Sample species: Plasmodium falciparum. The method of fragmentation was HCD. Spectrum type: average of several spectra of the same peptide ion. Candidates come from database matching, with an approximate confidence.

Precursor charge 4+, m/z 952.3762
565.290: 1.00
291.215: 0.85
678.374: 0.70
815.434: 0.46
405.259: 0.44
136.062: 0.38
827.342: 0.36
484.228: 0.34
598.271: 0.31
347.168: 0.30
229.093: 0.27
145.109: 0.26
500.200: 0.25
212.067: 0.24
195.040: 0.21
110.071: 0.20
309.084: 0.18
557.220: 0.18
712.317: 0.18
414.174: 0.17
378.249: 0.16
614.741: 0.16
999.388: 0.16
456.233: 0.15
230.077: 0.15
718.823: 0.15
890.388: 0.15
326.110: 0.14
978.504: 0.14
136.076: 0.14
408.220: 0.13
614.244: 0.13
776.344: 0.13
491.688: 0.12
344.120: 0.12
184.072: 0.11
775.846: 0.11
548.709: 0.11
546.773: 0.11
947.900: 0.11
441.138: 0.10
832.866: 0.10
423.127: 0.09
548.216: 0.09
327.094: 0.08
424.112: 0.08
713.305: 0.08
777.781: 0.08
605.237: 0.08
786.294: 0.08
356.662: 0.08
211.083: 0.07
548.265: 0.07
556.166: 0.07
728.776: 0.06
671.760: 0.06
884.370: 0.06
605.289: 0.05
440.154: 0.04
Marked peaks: 565.290 (y3), 291.215 (y1), 678.374 (y4), 815.434 (y5), 405.259 (y2), 827.342 (b6), 484.228 (b3), 598.271 (b4), 347.168 (b2), 229.093 (internal NN), 145.109 (tag ion), 500.200 (b8 2+), 110.071 (immonium H), 557.220 (b9 2+), 712.317 (b5), 414.174 (b6 2+), 614.741 (b10 2+ iso1), 999.388 (b8), 456.233 (a3), 230.077 (internal ND), 718.823 (y10 2+), 978.504 (y6), 136.076 (immonium Y), 408.220 (y5 2+), 614.244 (b10 2+), 776.344 (y11 2+ iso1), 491.688 (b8-NH3 2+), 344.120 (internal NND), 775.846 (y11 2+), 548.709 (b9-NH3 2+), 546.773 (y7 2+), 832.866 (y12 2+), 548.216 (b9-H2O 2+), 777.781 (b13-NH3 2+), 605.237 (b10-H2O 2+), 786.294 (b13 2+), 356.662 (b5 2+), 548.265 (y3-NH3), 728.776 (b12 2+), 884.370 (b7)
Call: [+144.1021]-SDHNNDGDNNNDDNNNDNNNNDDNYHLC[+57.0215]NK[+144.1021] - confident, 99%
Modifications: an iTRAQ 4-plex tag on the N-terminus, carbamidomethylation on C28 and an iTRAQ 4-plex tag on K30
Molecular formula: C139[13C]6H212N52[15N]2O66S
Theoretical neutral mass: 3805.4755 Da
Explained intensity: 79%
Cleavages seen: 21 of 29
Residues the ladder does not order: S1-D2, N11-D12, N14-N18, N21-D23